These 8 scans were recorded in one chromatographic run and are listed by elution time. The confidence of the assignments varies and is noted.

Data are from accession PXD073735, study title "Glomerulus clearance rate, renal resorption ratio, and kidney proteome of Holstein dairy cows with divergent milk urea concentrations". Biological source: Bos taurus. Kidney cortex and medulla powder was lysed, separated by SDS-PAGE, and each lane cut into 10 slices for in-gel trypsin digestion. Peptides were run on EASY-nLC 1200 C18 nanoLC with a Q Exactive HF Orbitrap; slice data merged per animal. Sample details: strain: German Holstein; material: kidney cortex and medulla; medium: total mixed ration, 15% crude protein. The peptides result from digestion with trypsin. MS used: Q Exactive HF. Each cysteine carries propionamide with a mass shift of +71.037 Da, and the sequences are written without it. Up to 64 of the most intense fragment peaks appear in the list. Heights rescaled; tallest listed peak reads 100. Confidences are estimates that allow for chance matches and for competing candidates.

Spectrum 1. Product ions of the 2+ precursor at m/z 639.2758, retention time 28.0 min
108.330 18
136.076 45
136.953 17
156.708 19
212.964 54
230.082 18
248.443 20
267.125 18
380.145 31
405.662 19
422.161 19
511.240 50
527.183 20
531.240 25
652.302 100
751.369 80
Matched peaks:
y(6)	652.302
y(7)	751.369
y(9)^2	531.240
b(3)	380.145
b(4)	527.183
immonium Y	136.076
Proposed peptide: TDYM[+15.9949]VGSYGP[+15.9949]R - 0.35; something else - 0.65

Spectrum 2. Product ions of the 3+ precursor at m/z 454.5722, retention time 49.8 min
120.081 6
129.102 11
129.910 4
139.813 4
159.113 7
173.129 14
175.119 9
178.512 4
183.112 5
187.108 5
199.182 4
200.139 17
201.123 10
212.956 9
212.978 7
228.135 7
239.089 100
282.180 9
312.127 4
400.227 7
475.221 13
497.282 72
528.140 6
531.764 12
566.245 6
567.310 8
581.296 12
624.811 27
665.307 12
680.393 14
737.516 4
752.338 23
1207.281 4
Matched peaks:
y(1)	175.119
y(3)	400.227
y(4)	497.282
y(8)^2	475.221
y(9)^2	531.764
y(10)^2	581.296
y(11)^2	624.811
b(2)	201.123
b(2)-H2O	183.112
b(3)-H2O	282.180
a(2)	173.129
int SV-CO	159.113
int SV	187.108
Proposed peptide: LSVISVEDPPQR, carrying a sodium ion in place of a proton (+21.982 Da) at an undetermined site - 0.90

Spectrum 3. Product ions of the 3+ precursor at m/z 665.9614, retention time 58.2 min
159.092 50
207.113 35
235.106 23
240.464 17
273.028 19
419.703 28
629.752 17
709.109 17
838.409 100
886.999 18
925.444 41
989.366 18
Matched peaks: no ion series assigned
Proposed peptide: not identified

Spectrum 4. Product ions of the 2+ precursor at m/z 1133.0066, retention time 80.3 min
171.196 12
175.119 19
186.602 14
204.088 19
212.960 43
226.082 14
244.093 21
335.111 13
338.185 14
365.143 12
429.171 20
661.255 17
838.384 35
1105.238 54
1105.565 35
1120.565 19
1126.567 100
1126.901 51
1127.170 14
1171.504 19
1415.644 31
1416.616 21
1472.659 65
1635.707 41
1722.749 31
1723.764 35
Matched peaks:
y(1)	175.119
y(2)	338.185
y(6)	838.384
y(9)	1171.504
y(11)	1415.644
y(12)	1472.659
y(13)	1635.707
y(14)	1722.749
b(2)	244.093
b(4)	429.171
b(2)-H2O	226.082
y(14) 13C	1723.764
Proposed peptide: DQQGLSYGPFTTMGEQWYR via the M+1 peak - 0.99
Modifications: none
Elemental formula: C101H142N26O32S
Calculated monoisotopic mass: 2263.0004 Da
Bonds covered: 10 of 18

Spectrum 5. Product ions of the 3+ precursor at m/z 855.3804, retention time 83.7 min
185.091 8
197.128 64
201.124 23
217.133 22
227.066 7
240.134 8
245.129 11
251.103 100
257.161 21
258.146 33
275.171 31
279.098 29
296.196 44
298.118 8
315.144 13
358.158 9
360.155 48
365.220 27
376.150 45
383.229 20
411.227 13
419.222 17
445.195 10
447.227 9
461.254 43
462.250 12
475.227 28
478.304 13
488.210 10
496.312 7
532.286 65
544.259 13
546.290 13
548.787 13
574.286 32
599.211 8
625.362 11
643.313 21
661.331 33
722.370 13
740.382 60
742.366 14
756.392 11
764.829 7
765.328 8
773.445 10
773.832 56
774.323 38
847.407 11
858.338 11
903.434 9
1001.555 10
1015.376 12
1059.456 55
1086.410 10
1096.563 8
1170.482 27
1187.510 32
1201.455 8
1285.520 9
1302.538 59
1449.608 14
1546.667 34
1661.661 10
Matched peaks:
y(2)	275.171
y(3)	461.254
y(4)	532.286
y(6)	847.407
y(8)	1059.456
y(9)	1187.510
y(10)	1302.538
y(11)	1449.608
y(12)	1546.667
y(12)^2	773.832
b(2)	279.098
b(3)	376.150
b(5)	574.286
b(8)	903.434
y(2)-H2O	257.161
y(2)-NH3	258.146
y(9)-NH3	1170.482
y(10)-NH3	1285.520
y(12)-H2O^2	764.829
y(12)-NH3^2	765.328
b(6)-H2O	643.313
b(7)-H2O	756.392
a(2)	251.103
a(5)	546.290
int PV	197.128
int SI	201.124
int PF-CO	217.133
int PF	245.129
int PVV	296.196
int WQ	315.144
int IED	358.158
int DPF	360.155
int PVVS	383.229
int SIED	445.195
int PFDQ	488.210
int PVVSI	496.312
Proposed peptide: DYPVVSIEDPFDQD[-18.0106]DWEAWQK - 0.45; DYPVVSIEDPFDQDD[-18.0106]WEAWQK - 0.45

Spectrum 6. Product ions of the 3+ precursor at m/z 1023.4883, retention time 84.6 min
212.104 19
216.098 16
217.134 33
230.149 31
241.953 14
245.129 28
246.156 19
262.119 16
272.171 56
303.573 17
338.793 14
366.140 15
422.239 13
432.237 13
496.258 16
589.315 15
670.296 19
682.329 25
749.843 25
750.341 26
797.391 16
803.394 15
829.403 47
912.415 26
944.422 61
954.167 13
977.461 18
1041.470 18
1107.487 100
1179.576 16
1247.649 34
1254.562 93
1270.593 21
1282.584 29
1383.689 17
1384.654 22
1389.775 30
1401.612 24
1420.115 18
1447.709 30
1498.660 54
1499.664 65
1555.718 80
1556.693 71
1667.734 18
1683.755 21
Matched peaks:
y(2)	246.156
y(3)	432.237
y(5)	682.329
y(6)	829.403
y(7)	944.422
y(8)	1107.487
y(9)	1254.562
y(10)	1401.612
y(11)	1498.660
y(11)^2	749.843
y(12)	1555.718
y(13)	1683.755
b(2)	230.149
b(11)	1270.593
b(12)	1383.689
int PF-CO	217.134
int PF	245.129
int PPVQ	422.239
y(11)^2 13C	750.341
y(11) 13C	1499.664
Proposed peptide: TKPPVQEM[+15.9949]VDELQGPFFYDFSYWAR via the M+2 peak - 0.95
Modifications: oxidation on M8
Elemental formula: C144H200N32O41S
Calculated monoisotopic mass: 3065.4269 Da
Bonds covered: 13 of 24

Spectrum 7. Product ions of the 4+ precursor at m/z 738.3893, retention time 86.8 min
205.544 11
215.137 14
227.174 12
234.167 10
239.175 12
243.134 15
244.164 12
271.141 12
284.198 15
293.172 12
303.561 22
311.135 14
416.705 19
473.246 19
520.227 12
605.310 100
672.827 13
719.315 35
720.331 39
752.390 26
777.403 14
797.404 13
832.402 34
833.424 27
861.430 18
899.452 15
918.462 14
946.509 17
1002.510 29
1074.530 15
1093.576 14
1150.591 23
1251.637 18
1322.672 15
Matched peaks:
y(5)	605.310
y(6)	720.331
y(7)	833.424
y(8)	946.509
y(9)	1093.576
y(10)	1150.591
y(11)	1251.637
y(12)	1322.672
y(16)^2	861.430
b(3)	284.198
b(10)	1002.510
y(14)-H2O^2	752.390
int LE-CO	215.137
int LI	227.174
int LE	243.134
int AAQ	271.141
Proposed peptide: GLIPM[+15.9949]GFAAQLLEAQAATGFLLDPHSHK via the M+1 peak - 0.85; something else - 0.15
Modifications: oxidation on M5
Elemental formula: C134H209N35O38S
Calculated monoisotopic mass: 2948.5218 Da
Bonds covered: 11 of 27

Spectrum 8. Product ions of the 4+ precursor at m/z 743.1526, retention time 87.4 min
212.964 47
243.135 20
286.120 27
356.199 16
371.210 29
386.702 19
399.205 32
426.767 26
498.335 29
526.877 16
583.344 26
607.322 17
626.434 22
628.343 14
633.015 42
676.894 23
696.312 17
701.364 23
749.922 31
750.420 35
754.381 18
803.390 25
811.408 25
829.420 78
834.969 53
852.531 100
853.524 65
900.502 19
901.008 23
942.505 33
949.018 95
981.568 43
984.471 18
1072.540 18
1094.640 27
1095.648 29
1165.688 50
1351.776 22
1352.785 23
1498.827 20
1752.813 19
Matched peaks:
y(4)	498.335
y(5)	626.434
y(7)	852.531
y(7)^2	426.767
y(8)	981.568
y(9)	1094.640
y(10)	1165.688
y(10)^2	583.344
y(11)	1351.776
y(12)	1498.827
y(12)^2	749.922
y(14)^2	834.969
y(15)^2	900.502
y(16)^2	949.018
y(16)^3	633.015
b(8)	701.364
b(10)	829.420
b(11)	942.505
b(9)-H2O	754.381
b(10)-H2O	811.408
int LE	243.135
int PMG	286.120
int PMGL	399.205
y(12)^2 13C	750.420
y(15)^2 13C	901.008
y(9) 13C	1095.648
y(11) 13C	1352.785
Proposed peptide: APALGGSFAGLEPMGLFWALEPEKPLLR via the M+2 peak - 0.98
Modifications: none
Elemental formula: C140H215N33O36S
Calculated monoisotopic mass: 2966.5728 Da
Bonds covered: 14 of 27